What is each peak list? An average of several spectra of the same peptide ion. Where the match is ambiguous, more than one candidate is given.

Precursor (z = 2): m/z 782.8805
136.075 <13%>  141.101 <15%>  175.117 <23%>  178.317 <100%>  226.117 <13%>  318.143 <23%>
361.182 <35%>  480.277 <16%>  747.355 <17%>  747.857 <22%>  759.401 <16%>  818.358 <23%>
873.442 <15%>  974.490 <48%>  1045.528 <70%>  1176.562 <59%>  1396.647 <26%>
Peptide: APGYMATNNTQQLR (prob. 0.99)
Modified residues: none
Monoisotopic mass: 1563.7464 Da
Matched intensity: 67%
From protein: 2-dehydro-3-deoxy-D-gluconate 5-dehydrogenase (kduD, P37769)
Fragment assignments:
136.075 <13%> [imm. Y]  141.101 <15%> [a2]  175.117 <23%> [y1]  178.317 <100%> [unknown]  226.117 <13%> [b3]  318.143 <23%> [PGY internal]
361.182 <35%> [unknown]  480.277 <16%> [unknown]  747.355 <17%> [y13++]  747.857 <22%> [y13++ isotope]  759.401 <16%> [y6]  818.358 <23%> [unknown]
873.442 <15%> [y7]  974.490 <48%> [y8]  1045.528 <70%> [y9]  1176.562 <59%> [y10]  1396.647 <26%> [y12]

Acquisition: Sample: Escherichia coli. Fragmentation mode: HCD.